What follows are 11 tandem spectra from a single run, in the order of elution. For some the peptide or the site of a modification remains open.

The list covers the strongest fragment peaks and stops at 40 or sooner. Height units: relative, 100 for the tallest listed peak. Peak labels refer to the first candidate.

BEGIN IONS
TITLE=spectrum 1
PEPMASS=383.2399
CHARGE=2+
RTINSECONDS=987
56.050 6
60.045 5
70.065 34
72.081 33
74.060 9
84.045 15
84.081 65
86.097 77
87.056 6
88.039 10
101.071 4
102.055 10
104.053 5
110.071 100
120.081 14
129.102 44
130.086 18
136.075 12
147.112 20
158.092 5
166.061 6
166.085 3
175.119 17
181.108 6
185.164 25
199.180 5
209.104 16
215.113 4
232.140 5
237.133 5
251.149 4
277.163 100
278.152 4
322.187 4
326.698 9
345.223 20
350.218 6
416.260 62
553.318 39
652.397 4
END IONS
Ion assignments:
72.081	V immonium
86.097	L/I immonium
110.071	H immonium
158.092	y1-NH3
175.119	y1
181.108	internal HA-CO
185.164	a2
209.104	internal HA
215.113	y2-NH3
232.140	y2
237.133	internal VH
277.163	y5(2+)
322.187	internal HAI
326.698	y6(2+)
345.223	y3
350.218	b3
416.260	y4
553.318	y5
Best candidate: LVHAIGR (confidence 99%)
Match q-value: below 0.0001
Protein: Integrin alpha second immunoglobulin-like domain-containing protein (MEDL_62711, A0A8S3UYC4)
Residues: 105-111

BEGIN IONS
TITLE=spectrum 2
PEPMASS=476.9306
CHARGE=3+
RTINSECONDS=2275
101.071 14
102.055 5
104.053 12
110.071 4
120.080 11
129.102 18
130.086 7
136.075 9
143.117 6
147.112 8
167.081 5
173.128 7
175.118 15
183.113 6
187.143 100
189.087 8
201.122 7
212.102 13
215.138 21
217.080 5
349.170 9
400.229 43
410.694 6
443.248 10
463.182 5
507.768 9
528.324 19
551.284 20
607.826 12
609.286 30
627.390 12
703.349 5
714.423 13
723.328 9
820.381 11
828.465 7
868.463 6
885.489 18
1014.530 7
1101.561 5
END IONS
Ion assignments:
101.071	Q immonium
102.055	E immonium
173.128	internal LS-CO
175.118	y1
183.113	internal LS-H2O
187.143	a2
189.087	internal SE-CO
201.122	internal LS
215.138	b2
217.080	internal SE
400.229	y3
443.248	y8(2+)
507.768	y9(2+)
528.324	y4
551.284	y10(2+)
607.826	y11(2+)
627.390	y5
714.423	y6
828.465	y7
868.463	y8-NH3
885.489	y8
1014.530	y9
1101.561	y10
Best candidate: TLLSEGNSVKPQR (confidence 99%)
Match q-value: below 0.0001
Protein: non-specific serine/threonine protein kinase (MEDL_63647, A0A8S3V6C4)
Residues: 264-276

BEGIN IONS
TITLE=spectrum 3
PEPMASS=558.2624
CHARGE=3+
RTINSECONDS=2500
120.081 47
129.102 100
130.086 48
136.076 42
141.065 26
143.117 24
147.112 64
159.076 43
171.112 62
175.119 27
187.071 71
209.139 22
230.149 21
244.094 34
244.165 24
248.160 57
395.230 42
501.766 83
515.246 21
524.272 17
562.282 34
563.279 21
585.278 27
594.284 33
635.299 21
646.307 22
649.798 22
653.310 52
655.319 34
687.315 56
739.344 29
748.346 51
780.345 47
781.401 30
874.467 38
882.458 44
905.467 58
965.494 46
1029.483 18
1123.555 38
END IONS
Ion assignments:
120.081	F immonium
129.102	y1-H2O
130.086	y1-NH3
141.065	internal GT-H2O
143.117	a2
147.112	y1
159.076	internal GT
171.112	b2
187.071	internal GE
230.149	y2-H2O
244.094	internal GEG
248.160	y2
395.230	y3
515.246	y8(2+)
524.272	y4
562.282	y10-CH4SO(2+)
585.278	y10-H2O(2+)
594.284	y10(2+)
635.299	y5-H2O
649.798	y11-H2O(2+)
653.310	y5
655.319	y12-CH4SO(2+)
687.315	y12(2+)
748.346	y14-CH4SO(2+)
780.345	y14(2+)
781.401	y6
882.458	y7
965.494	y8-CH4SO
1029.483	y8
1123.555	y10-CH4SO
Best candidate: LGEGEGTM(+15.99)TKEEFTK (confidence 99%)
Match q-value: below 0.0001
Protein: SNX5_6_32 (MEDL_42952, A0A8S3TG69)
Residues: 378-392

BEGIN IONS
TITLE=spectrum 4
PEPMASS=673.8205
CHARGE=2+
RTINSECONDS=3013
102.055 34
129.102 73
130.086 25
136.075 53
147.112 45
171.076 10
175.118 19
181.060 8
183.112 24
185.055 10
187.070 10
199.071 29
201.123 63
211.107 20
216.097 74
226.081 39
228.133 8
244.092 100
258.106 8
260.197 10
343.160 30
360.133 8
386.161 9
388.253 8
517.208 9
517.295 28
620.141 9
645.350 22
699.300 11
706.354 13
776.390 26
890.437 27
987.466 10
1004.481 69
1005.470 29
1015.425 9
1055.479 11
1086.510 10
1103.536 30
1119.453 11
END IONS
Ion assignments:
102.055	E immonium
129.102	y1-H2O
130.086	y1-NH3
147.112	y1
216.097	a2
226.081	b2-H2O
244.092	b2
258.106	internal QE
260.197	y2
343.160	b3
360.133	internal NNM
388.253	y3
517.208	internal MQEQ
517.295	y4
645.350	y5
776.390	y6
890.437	y7
987.466	y8-NH3
1004.481	y8
1086.510	y9-NH3
1103.536	y9
Best candidate: NEVNNMQEQLK (confidence 99%)
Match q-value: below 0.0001
Protein: RRBP1 (MEDL_53555, A0A8S3U668)
Residues: 664-674

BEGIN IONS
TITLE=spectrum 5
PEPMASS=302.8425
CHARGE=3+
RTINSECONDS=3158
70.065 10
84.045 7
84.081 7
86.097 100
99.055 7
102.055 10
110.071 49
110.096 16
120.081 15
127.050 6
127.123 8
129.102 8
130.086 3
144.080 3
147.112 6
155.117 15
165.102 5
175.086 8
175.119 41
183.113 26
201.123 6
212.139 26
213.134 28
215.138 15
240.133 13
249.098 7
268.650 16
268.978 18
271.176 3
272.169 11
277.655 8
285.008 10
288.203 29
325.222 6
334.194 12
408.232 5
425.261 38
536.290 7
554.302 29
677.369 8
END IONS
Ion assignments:
84.045	a1
84.081	K-NH3 immonium
86.097	L/I immonium
102.055	E immonium
110.071	H immonium
175.119	y1
212.139	a2
213.134	y3(2+)
240.133	b2
268.650	y4-H2O(2+)
277.655	y4(2+)
325.222	a3
334.194	y5(2+)
408.232	y3-NH3
425.261	y3
536.290	y4-H2O
554.302	y4
Best candidate: (-17.03)-QKIEIHR (confidence 75%); else (-17.03)-QKIEHIR (confidence 15%)
The peaks leave doubt about the order of one residue pair.

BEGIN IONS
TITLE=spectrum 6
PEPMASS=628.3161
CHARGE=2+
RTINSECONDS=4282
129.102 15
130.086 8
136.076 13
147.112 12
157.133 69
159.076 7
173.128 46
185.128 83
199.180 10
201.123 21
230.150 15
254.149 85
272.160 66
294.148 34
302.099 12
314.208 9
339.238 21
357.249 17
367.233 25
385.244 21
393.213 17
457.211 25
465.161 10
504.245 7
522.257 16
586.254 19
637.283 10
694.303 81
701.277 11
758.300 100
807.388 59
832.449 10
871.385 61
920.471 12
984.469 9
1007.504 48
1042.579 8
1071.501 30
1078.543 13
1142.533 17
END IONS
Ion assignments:
129.102	y1-H2O
130.086	y1-NH3
136.076	Y immonium
147.112	y1
157.133	a2
159.076	internal AS
173.128	internal SL-CO
185.128	b2
201.123	internal SL
230.150	y2-CH4SO
254.149	b3-H2O
272.160	b3
294.148	y2
302.099	internal GDE
314.208	internal SLI
357.249	a4
367.233	b4-H2O
385.244	b4
393.213	y3-CH4SO
457.211	y3
465.161	internal GDEY
522.257	y4-CH4SO
586.254	y4
637.283	y5-CH4SO
694.303	y6-CH4SO
701.277	y5
758.300	y6
807.388	y7-CH4SO
871.385	y7
920.471	y8-CH4SO
984.469	y8
1007.504	y9-CH4SO
1071.501	y9
1078.543	y10-CH4SO
1142.533	y10
Best candidate: IASLIGDEYM(+15.99)K (confidence 99%)
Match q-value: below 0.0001

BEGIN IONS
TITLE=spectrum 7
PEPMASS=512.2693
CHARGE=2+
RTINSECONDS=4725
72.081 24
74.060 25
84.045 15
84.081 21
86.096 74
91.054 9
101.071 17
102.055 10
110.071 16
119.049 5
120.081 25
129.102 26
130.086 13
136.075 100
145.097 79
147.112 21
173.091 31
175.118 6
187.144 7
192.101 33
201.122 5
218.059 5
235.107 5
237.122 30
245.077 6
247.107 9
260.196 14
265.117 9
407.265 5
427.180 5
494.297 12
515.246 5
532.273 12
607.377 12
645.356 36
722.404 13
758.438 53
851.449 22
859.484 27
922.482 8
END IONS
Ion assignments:
74.060	a1
84.045	E-H2O immonium
84.081	K-NH3 immonium
86.096	L/I immonium
102.055	E immonium
120.081	F immonium
129.102	y1-H2O
130.086	y1-NH3
145.097	a2
147.112	y1
173.091	b2
201.122	internal LS
235.107	internal SF
245.077	internal ED
260.196	y2
407.265	y3
494.297	y4
607.377	y5
722.404	y6
851.449	y7
922.482	y8
Best candidate: TAEDLSFIK (confidence 99%)
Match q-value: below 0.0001
Protein: Tyrosine-protein kinase (MEDL_67357, A0A8S3VDI7)
Residues: 86-94

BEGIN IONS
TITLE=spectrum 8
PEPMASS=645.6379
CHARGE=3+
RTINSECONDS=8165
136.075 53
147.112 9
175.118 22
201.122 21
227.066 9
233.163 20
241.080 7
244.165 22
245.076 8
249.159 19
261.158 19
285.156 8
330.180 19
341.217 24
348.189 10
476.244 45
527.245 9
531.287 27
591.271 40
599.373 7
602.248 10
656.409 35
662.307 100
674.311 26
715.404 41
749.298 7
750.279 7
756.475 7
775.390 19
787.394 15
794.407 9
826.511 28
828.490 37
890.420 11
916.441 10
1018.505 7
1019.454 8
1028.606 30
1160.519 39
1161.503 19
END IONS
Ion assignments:
175.118	y1
476.244	y4
527.245	internal PGGLSD
591.271	y5
662.307	y6
674.311	b7
775.390	y7
787.394	b8
890.420	y8
916.441	b9
1019.454	y9
1160.519	b11
Best candidate: FPGGLSDLEEDIADTAER (confidence 99%)
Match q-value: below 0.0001
Apparently also in the isolation window: LFSLLALGEIGR/2 at m/z 644.89, with b2 261.158, b3 348.189, y5 531.287, y7 715.404, y8 828.490, y10 1028.606

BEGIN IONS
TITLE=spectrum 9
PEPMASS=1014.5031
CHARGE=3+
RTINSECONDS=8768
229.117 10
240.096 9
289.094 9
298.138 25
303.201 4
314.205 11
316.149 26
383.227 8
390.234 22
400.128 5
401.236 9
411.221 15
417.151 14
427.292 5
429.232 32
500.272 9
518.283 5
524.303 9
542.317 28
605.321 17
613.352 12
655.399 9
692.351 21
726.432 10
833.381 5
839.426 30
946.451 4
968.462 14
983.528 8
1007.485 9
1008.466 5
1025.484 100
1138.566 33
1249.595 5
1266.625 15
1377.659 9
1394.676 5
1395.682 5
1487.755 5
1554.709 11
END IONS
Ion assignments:
229.117	b2
289.094	internal C(+57.02)Q
298.138	b3-H2O
303.201	y3
314.205	internal SLL
316.149	b3
390.234	y4
401.236	a4
411.221	b4-H2O
417.151	internal C(+57.02)QQ
427.292	internal SLLL
429.232	b4
518.283	y5
524.303	b5-H2O
542.317	b5
605.321	y6
655.399	b6
692.351	y7
726.432	b7
839.426	y8
968.462	y9
983.528	b9
1007.485	y10-H2O
1008.466	y10-NH3
1025.484	y10
1138.566	y11
1249.595	y12-NH3
1266.625	y12
1377.659	y13-NH3
1394.676	y13
1395.682	y13 13C
1487.755	b13
1554.709	y14
Best candidate: LDSLLLAEQINNYC(+57.02)QQIGEFSSQSVGK (confidence 99%)
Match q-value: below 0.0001
Protein: Eukaryotic translation initiation factor 3 subunit H (MEDL_46888, A0A8S3TZM4)
Residues: 289-315

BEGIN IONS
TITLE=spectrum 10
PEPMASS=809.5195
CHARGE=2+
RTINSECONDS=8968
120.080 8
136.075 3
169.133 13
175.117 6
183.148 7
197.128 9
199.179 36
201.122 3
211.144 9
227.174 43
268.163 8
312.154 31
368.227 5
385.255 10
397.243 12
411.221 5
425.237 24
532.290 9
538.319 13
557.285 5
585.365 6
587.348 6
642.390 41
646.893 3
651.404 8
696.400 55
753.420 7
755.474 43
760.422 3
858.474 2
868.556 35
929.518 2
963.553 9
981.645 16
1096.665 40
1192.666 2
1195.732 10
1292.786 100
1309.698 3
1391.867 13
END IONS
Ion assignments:
169.133	internal VP-CO
175.117	y1
183.148	internal IP-CO
197.128	internal VP
199.179	a2
201.122	internal SI
211.144	internal IP
227.174	b2
312.154	internal PVD
368.227	y3-NH3
385.255	y3
411.221	internal VPVD
425.237	internal PVDI
538.319	internal PVDII
585.365	y5
642.390	y6
646.893	y12(2+)
651.404	internal PVDIII
755.474	y7
868.556	y8
981.645	y9
1096.665	y10
1195.732	y11
1292.786	y12
Best candidate: LIVPVDIIIGSIPLR (confidence 99%)
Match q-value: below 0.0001

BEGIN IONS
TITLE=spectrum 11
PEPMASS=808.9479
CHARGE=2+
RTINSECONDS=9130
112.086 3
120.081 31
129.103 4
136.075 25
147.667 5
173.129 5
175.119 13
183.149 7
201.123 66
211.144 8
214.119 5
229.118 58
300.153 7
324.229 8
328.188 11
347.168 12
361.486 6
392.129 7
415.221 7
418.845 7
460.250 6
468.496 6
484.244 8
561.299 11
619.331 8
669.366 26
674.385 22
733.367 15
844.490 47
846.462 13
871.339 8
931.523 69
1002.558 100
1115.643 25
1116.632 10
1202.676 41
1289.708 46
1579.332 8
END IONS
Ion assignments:
112.086	R-NH3 immonium
175.119	y1
201.123	a2
229.118	b2
328.188	b3
347.168	y3
415.221	b4
460.250	y4
484.244	b5-H2O
561.299	y5
674.385	y6
844.490	y8
931.523	y9
1002.558	y10
1115.643	y11
1202.676	y12
1289.708	y13
Best candidate: DLVSSLASGLLTIGDR (confidence 99%)
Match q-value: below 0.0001
Protein: ATP citrate synthase (MEDL_46335, A0A8S3TIU1)
Residues: 995-1010

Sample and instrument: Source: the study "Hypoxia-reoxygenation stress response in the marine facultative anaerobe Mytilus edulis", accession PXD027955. The biological source of the sample is Mytilus edulis. Recorded for this sample: material: digestive gland mitochondria; extract: phosphoprotein enrichment; treatment: normoxic control. Protease for the digest: trypsin. Acquisition was done on Q Exactive.